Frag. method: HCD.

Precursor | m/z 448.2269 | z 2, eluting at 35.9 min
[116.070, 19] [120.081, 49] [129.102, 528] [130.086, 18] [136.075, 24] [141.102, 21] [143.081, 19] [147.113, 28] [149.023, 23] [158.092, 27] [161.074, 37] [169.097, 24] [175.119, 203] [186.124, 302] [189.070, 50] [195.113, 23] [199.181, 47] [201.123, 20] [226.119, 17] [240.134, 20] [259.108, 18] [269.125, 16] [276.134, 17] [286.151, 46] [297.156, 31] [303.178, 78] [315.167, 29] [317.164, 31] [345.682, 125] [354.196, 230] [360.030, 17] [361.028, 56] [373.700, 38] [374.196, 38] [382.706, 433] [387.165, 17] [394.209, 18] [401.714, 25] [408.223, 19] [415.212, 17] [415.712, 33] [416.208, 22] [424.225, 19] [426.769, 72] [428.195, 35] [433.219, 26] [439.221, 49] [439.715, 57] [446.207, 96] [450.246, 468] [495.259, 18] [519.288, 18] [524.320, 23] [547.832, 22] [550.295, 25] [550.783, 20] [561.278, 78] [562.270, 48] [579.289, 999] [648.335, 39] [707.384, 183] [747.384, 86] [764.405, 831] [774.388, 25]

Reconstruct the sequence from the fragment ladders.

Precursor (2+) at m/z 448.2269: neutral mass 894.439 Da.

y series from the C-terminal end, starting value H2O + H+ (19.018):
y1 175.119: +156.101 = R
y2 303.178: +128.059 = Q
y3 450.246: +147.068 = F
y4 579.289: +129.043 = E
y5 707.384: +128.095 = K
y6 764.405: +57.021 = G
Interval from the last y ion to the full peptide (MH+): 131.04 = M

The b ions, taken from the N-terminus, build up from a proton (1.007):
b2 189.070: +188.063 = tentatively G + M, or S + T, order unknown
b3 317.164: +128.094 = K
b4 446.207: +129.043 = E
Step from the final b ion to the whole peptide (MH+ - H2O): 431.23 = a stretch that the mass alone does not identify

The assignment is MGKEFQR, and calculation gives its mass as 894.438 Da.

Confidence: 0.99
Peak annotations: [(175.119, "y1"), (303.178, "y2"), (450.246, "y3"), (579.289, "y4"), (707.384, "y5"), (354.196, "y5 2+"), (764.405, "y6"), (382.706, "y6 2+"), (189.070, "b2"), (317.164, "b3"), (446.207, "b4"), (158.092, "y1-NH3"), (286.151, "y2-NH3"), (433.219, "y3-NH3"), (561.278, "y4-H2O"), (345.682, "y5-NH3 2+"), (747.384, "y6-NH3"), (373.700, "y6-H2O 2+"), (374.196, "y6-NH3 2+"), (428.195, "b4-H2O"), (161.074, "a2"), (439.221, "parent-H2O 2+"), (439.715, "parent-NH3 2+"), (186.124, "internal GK"), (276.134, "internal FQ"), (297.156, "internal GKE-H2O"), (315.167, "internal GKE"), (120.081, "imm. F")]